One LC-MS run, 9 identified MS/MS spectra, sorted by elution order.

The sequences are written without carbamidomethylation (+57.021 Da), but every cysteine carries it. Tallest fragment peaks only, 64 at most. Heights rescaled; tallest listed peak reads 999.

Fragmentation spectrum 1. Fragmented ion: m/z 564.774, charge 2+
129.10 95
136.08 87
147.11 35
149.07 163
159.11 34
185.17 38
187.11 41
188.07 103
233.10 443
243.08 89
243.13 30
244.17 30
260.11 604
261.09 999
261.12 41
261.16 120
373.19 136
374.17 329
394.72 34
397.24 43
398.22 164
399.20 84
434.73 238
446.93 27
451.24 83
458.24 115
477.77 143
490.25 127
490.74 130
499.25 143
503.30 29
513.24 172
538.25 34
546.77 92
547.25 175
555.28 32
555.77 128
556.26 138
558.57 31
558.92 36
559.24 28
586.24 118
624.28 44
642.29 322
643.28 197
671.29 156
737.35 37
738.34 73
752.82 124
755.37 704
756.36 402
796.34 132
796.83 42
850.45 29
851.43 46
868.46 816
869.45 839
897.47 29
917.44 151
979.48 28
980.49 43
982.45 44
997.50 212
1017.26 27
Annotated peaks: b2 (261.09); y7 (868.46); y6 (755.37); a2 (233.10); b3 (374.17); y5 (642.29); y7²⁺ (434.73); y8 (997.50); y4 (513.24); y3 (398.22); y8²⁺ (499.25); precursor-NH3²⁺ (556.26); y8-NH3²⁺ (490.74); precursor-H2O²⁺ (555.77); y8-H2O²⁺ (490.25); y2 (261.16); y1-H2O (129.10); b2-H2O (243.08); y6-NH3 (738.34); y7-NH3 (851.43); y5-H2O (624.28); b8 (982.45); y8-NH3 (980.49); y6-H2O (737.35); y1 (147.11); internal-Q[+0.9840]I (243.13); y7-H2O (850.45); y8-H2O (979.48)
Top candidate: MQ[+0.9840]ILEDHNK
Confidence: 99%
Chemical formula: C47H77N13O17S
Intensity explained: 56%
Bonds covered: 8 of 8
Measured neutral mass: 1127.533 Da

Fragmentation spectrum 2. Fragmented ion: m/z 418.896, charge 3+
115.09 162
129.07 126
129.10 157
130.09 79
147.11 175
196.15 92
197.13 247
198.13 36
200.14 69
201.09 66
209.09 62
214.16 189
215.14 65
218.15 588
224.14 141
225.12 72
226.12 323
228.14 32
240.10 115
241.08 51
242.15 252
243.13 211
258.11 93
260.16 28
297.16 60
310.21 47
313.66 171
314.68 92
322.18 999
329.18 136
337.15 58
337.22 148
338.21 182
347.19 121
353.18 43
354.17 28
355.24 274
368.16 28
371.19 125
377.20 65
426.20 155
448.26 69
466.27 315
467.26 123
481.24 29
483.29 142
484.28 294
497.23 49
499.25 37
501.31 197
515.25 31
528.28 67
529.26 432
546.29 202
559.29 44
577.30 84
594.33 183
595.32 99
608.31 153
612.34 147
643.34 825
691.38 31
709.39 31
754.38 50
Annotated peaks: y6²⁺ (322.18); y6 (643.34); y2 (218.15); y5-NH3 (529.26); internal-QP (226.12); b4-H2O (466.27); b4 (484.28); b3 (355.24); b2 (242.15); internal-LE (243.13); y5 (546.29); a2 (214.16); b5-H2O (594.33); b3-NH3 (338.21); y1 (147.11); y6-NH3²⁺ (313.66); y1-H2O (129.10); internal-PQAE (426.20); b3-H2O (337.22); b5 (612.34); b2-H2O (224.14); y3-H2O (329.18); internal-LEQ (371.19); y3 (347.19); internal-EQ-H2O (240.10); internal-EQ (258.11); y1-NH3 (130.09); b2-NH3 (225.12); y2-H2O (200.14); y5-H2O (528.28); internal-AE (201.09); y7-H2O²⁺ (377.20); internal-LE-CO (215.14); internal-PQA (297.16); y7-NH3 (754.38); internal-LEQ-H2O (353.18); internal-QP-CO (198.13); b6 (709.39); b6-H2O (691.38)
Top candidate: QLLEQPQAEAK
Confidence: 99%
Chemical formula: C54H91N15O19
Intensity explained: 78%
Bonds covered: 8 of 10
Measured neutral mass: 1253.666 Da

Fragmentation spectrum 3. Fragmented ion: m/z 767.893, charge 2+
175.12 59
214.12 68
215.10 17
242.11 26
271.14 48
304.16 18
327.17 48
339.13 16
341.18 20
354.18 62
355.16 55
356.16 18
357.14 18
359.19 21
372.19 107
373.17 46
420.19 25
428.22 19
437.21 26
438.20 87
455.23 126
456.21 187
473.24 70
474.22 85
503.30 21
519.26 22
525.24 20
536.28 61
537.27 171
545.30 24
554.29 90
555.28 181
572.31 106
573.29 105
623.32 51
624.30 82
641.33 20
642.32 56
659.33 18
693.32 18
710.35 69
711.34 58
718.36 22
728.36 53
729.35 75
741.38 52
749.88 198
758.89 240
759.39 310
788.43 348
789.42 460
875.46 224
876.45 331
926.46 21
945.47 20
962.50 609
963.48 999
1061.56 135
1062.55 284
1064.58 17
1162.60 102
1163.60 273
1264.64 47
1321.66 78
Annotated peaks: y9 (963.48); y7 (789.42); y8 (876.45); precursor-NH3²⁺ (759.39); y10 (1062.55); y11 (1163.60); precursor-H2O²⁺ (758.89); b5-NH3 (456.21); b6-NH3 (555.28); b5-H2O (455.23); b4 (372.19); b6 (572.31); y11-H2O²⁺ (573.29); b6-H2O (554.29); y13 (1321.66); b8-NH3 (729.35); b5 (473.24); b2 (214.12); b4-H2O (354.18); y1 (175.12); b7-NH3 (642.32); b4-NH3 (355.16); b8-H2O (728.36); b3 (271.14); y12 (1264.64); internal-SPST (373.17); y14²⁺ (718.36); internal-GTTV (359.19); b7-H2O (641.33); y9-H2O (945.47); y2 (304.16); b7 (659.33)
Top candidate: VNGTTVSSPSTSLQ[+0.9840]R
Confidence: 99%
Chemical formula: C62H107N19O26
Intensity explained: 63%
Bonds covered: 10 of 14
Measured neutral mass: 1533.771 Da

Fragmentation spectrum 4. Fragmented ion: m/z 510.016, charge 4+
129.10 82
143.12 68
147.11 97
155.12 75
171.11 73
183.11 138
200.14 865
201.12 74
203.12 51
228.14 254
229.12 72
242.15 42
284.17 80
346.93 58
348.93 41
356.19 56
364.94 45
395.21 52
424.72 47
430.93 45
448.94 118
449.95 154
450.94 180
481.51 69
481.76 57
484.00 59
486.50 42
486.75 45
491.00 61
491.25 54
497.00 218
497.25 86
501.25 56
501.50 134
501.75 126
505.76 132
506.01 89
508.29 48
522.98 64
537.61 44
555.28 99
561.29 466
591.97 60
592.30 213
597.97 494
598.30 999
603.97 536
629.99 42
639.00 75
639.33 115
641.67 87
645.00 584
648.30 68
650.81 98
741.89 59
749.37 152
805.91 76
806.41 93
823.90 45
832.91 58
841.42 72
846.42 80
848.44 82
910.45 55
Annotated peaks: a2 (200.14); y14³⁺ (603.97); y13³⁺ (561.29); b2 (228.14); precursor-NH3⁴⁺ (505.76); y1 (147.11); y12²⁺ 13C (806.41); precursor-NH3⁴⁺ 13C (506.01); y15³⁺ (641.67); y1-H2O (129.10); y2 (284.17); y12²⁺ (805.91); y13²⁺ (841.42); y15⁴⁺ (481.51); y13-NH3²⁺ (832.91); y15⁴⁺ 13C (481.76); b3 (356.19); y3-H2O (395.21); y12³⁺ (537.61)
Top candidate: NLQAEYDRLKQQHEHK
Confidence: 90%
Chemical formula: C87H137N29O28
Intensity explained: 37%
Bonds covered: 6 of 15
Measured neutral mass: 2036.035 Da

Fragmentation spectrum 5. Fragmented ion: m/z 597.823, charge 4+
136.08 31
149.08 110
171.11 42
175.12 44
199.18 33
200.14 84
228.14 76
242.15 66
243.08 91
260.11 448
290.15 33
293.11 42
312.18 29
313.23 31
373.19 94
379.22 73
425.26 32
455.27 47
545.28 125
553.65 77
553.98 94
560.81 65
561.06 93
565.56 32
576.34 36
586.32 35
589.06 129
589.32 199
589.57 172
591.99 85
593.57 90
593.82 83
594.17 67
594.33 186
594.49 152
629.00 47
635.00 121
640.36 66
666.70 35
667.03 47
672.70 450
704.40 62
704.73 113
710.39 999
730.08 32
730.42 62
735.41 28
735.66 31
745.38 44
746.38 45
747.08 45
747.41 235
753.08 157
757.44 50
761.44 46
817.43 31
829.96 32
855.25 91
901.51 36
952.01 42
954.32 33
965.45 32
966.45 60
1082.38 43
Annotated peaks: y17³⁺ (710.39); y16³⁺ (672.70); b2 (260.11); y18³⁺ (753.08); y15³⁺ (635.00); b3 (373.19); y13³⁺ 13C (553.98); b2-NH3 (243.08); precursor-NH3⁴⁺ (593.57); y14³⁺ (591.99); precursor-NH3⁴⁺ 13C (593.82); y13³⁺ (553.65); internal-QI (242.15); y10²⁺ (640.36); y7²⁺ (455.27); y12²⁺ (761.44); y1 (175.12); y15²⁺ (952.01); y9²⁺ (576.34); y13²⁺ (829.96)
Top candidate: MQILEDHNKQLESQLHRLR
Confidence: 99%
Chemical formula: C101H170N34O31S
Intensity explained: 51%
Bonds covered: 11 of 18
Measured neutral mass: 2387.263 Da

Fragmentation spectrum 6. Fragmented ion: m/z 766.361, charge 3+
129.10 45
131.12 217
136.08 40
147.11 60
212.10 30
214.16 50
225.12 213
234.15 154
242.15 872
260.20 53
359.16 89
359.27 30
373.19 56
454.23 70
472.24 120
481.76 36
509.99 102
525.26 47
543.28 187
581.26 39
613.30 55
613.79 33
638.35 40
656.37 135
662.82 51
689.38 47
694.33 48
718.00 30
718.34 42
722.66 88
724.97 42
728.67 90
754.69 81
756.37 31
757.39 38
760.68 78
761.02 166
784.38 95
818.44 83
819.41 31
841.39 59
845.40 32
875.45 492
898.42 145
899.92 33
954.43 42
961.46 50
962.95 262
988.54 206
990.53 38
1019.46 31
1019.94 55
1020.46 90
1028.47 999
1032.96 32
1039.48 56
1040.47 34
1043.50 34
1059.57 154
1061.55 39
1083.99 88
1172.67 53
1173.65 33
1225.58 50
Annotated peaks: y18²⁺ (1028.47); b2 (242.15); y17²⁺ (962.95); b2-NH3 (225.12); precursor-NH3³⁺ 13C (761.02); y2 (234.15); y16²⁺ (898.42); y14²⁺ (784.38); y19³⁺ (728.67); y19-NH3²⁺ (1083.99); precursor-NH3³⁺ (760.68); y1 (147.11); y15²⁺ (841.39); b3 (373.19); y9 (1039.48); y18-NH3²⁺ (1019.94); y11²⁺ (613.30); y12²⁺ (662.82); y11 (1225.58); a2 (214.16); y1-H2O (129.10); y17-NH3²⁺ (954.43); y5 (581.26); y18-H2O²⁺ (1019.46)
Top candidate: LQMENNGWVSVTNKDTMDSK
Confidence: 99%
Chemical formula: C95H153N27O35S2
Intensity explained: 55%
Bonds covered: 12 of 19
Measured neutral mass: 2296.061 Da

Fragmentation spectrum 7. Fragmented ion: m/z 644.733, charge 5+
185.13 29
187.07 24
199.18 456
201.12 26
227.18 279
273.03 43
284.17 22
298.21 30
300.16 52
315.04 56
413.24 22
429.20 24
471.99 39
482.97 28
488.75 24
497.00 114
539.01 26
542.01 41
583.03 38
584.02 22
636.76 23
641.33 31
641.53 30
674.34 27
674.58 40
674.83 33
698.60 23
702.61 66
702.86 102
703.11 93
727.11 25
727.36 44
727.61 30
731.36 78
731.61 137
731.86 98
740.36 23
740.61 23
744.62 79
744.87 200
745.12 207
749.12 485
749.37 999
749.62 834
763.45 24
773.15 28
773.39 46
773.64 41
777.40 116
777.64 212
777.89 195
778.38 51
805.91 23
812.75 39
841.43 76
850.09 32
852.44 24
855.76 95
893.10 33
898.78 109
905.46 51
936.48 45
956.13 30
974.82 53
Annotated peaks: a2 (199.18); b2 (227.18); y21³⁺ (898.78); y20³⁺ (855.76); y13²⁺ (841.43); y23³⁺ (974.82); internal-LAD (300.16); y14²⁺ (905.46); b23³⁺ (936.48); y19³⁺ (812.75); precursor-NH3⁵⁺ (641.33); precursor-NH3⁵⁺ 13C (641.53); b3 (298.21); internal-ADLE (429.20); y12²⁺ (805.91); b4 (413.24); y2 (284.17)
Top candidate: ILADLEEENRNLQAEYDRLKQQHEHK
Confidence: 90%
Chemical formula: C137H219N43O47
Intensity explained: 22%
Bonds covered: 11 of 25
Measured neutral mass: 3218.629 Da

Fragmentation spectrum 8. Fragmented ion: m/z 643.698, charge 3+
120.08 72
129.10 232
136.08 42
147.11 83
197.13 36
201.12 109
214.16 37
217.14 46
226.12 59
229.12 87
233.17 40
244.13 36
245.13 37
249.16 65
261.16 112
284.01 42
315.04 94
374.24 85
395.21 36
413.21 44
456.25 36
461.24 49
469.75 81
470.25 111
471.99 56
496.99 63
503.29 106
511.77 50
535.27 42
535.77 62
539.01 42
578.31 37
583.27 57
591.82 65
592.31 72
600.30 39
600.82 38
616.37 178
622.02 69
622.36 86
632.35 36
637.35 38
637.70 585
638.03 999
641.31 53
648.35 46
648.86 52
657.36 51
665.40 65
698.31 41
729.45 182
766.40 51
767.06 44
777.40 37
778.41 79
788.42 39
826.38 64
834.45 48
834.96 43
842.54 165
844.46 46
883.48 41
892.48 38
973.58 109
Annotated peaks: precursor-NH3³⁺ (638.03); precursor-H2O³⁺ (637.70); y1-H2O (129.10); y6 (729.45); y5 (616.37); y7 (842.54); y2 (261.16); b8-NH3²⁺ (470.25); y8 (973.58); y4 (503.29); y3 (374.24); y1 (147.11); b8-H2O²⁺ (469.75); b13²⁺ (778.41); b10-NH3²⁺ (592.31); b10-H2O²⁺ (591.82); y11²⁺ (665.40); b7-NH3 (826.38); b9-NH3²⁺ (535.77); b5-NH3 (583.27); b11-NH3²⁺ (648.86); b11²⁺ (657.36); b11-H2O²⁺ (648.35); internal-LM-CO (217.14); b7-H2O²⁺ (413.21); b14²⁺ (834.96); b9-H2O²⁺ (535.27); b15-NH3²⁺ (883.48); b6-NH3 (698.31); b5 (600.30); b10²⁺ (600.82); internal-LM (245.13); a2 (214.16); y2-NH3 (244.13)
Top candidate: QLKDDDKLMLLLEINK
Confidence: 99%
Chemical formula: C85H149N21O27S
Intensity explained: 72%
Bonds covered: 9 of 15
Measured neutral mass: 1928.072 Da

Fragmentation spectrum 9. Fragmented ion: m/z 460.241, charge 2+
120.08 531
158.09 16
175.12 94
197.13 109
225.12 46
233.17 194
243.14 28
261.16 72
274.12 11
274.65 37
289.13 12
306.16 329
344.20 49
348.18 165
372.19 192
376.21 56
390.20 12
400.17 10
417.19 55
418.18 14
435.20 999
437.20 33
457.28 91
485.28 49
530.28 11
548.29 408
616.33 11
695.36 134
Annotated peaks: y3 (435.20); Imm-F (120.08); y4 (548.29); y2 (306.16); internal-LF-CO (233.17); b3 (372.19); y5²⁺ (348.18); y5 (695.36); a2 (197.13); y1 (175.12); a4 (457.28); internal-LF (261.16); y3-H2O (417.19); b4 (485.28); a3 (344.20); b2 (225.12); y4²⁺ (274.65); internal-IE (243.14); y1-NH3 (158.09); internal-FIE (390.20); y2-NH3 (289.13); y4-H2O (530.28)
Top candidate: [-17.0265]-QLFIEMR
Confidence: 99%
Chemical formula: C42H66N10O11S
Intensity explained: 96%
Bonds covered: 5 of 6
Measured neutral mass: 918.467 Da

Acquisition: The sample was obtained from Homo sapiens. Digestion enzyme: trypsin. The data were collected using HCD fragmentation.